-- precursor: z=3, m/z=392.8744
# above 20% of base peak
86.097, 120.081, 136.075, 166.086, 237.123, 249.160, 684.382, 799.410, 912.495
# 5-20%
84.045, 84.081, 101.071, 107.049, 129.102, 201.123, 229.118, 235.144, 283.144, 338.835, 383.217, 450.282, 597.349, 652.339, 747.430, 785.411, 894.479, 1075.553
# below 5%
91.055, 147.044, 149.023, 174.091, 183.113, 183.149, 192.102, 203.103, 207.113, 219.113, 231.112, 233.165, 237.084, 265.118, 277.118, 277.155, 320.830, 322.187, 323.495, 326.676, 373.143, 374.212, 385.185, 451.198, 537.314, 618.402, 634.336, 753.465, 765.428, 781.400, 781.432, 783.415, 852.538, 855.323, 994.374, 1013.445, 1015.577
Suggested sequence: TYLDSFKRF, 0.99
Molecular formula: C56H81N13O15; Monoisotopic mass: 1175.5975 Da; Error: +3.3 ppm; Bonds covered: 8 of 8; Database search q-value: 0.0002; From protein: Beta-1,3-galactosyltransferase 9 (B3GALT9, A8MXE2); Organism: Homo sapiens; Order taken from the database: none
Fragment annotation: 84.081 -> imm. K-17, 86.097 -> imm. L/I, 120.081 -> imm. F, 136.075 -> imm. Y, 166.086 -> y1, 201.123 -> int. LD-28, 229.118 -> int. LD, 237.123 -> a2, 249.160 -> int. YL-28, 265.118 -> b2, 277.155 -> int. YL, 322.187 -> y2, 450.282 -> y3, 597.349 -> y4, 684.382 -> y5, 781.400 -> y6-18, 799.410 -> y6, 894.479 -> y7-18, 912.495 -> y7, 1075.553 -> y8

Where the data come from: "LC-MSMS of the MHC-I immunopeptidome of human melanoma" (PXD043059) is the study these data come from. The sample was taken from Homo sapiens. Conditions of this sample: extract: MHC class I immunoprecipitated peptides. Sample preparation did not include digestion with a protease. Acquisition was done on orbitrap.